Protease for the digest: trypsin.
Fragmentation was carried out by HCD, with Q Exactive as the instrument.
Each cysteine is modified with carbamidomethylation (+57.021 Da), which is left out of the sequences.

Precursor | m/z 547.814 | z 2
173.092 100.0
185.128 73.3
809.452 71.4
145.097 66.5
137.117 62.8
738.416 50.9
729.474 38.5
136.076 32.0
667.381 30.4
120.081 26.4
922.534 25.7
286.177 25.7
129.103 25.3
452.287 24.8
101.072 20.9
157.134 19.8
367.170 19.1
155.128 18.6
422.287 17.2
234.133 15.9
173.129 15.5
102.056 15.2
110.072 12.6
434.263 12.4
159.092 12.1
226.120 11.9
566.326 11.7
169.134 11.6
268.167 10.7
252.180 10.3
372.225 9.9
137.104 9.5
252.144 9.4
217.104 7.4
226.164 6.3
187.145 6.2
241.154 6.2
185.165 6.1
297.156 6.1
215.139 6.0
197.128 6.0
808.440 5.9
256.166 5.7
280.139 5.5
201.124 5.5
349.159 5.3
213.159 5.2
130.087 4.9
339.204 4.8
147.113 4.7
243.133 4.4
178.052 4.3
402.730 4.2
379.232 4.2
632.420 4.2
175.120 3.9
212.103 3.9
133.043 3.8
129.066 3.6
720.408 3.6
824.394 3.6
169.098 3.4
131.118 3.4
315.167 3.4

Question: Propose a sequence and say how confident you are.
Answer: TALAATNPAVR(+10)
Certainty: secure

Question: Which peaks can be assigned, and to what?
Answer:
145.10 a2
169.10 internal PA
173.09 b2
185.13 y1
212.10 internal NP
256.17 internal ALA
268.17 b3-H2O
286.18 b3
339.20 b4-H2O
452.29 y4
566.33 y5
667.38 y6
720.41 y7-H2O
738.42 y7
809.45 y8
922.53 y9